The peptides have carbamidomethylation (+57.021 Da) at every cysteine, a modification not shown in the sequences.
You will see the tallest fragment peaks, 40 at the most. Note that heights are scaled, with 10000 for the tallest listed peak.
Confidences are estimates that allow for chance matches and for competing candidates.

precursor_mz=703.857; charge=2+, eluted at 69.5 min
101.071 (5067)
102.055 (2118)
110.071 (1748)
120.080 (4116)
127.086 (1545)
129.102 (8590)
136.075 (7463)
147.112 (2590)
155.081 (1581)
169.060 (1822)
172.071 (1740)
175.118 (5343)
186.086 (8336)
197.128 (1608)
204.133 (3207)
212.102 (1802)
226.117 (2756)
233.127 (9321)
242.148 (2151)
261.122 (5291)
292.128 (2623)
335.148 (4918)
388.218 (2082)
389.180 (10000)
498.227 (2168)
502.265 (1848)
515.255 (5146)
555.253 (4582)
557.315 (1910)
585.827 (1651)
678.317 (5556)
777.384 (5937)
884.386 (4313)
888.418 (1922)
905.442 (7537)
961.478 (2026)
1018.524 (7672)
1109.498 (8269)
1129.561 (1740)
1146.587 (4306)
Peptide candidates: {"PYQLQVYPNER": 0.99}
Elemental formula: C64H95N17O19; Theoretical neutral mass: 1405.6990 Da; Organism: Sparus aurata; Observed mass: 1405.699 Da; Order taken from the database: P1-Y2, P8-E10
Assigned peaks: 175.118 (y1), 515.255 (y4), 678.317 (y5), 777.384 (y6), 905.442 (y7), 1018.524 (y8), 1146.587 (y9), 261.122 (b2), 389.180 (b3), 502.265 (b4), 498.227 (y4-17), 888.418 (y7-17), 1129.561 (y9-17), 233.127 (a2), 212.102 (int. PN), 242.148 (int. QL), 292.128 (int. YQ), 101.071 (immonium Q), 102.055 (immonium E), 136.075 (immonium Y)

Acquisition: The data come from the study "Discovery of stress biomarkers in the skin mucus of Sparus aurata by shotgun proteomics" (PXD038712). Species of origin: Sparus aurata. Sample conditions: material: skin mucus; treatment: hypoxia. Enzyme: trypsin. Tandem mass spectra were obtained on Q Exactive.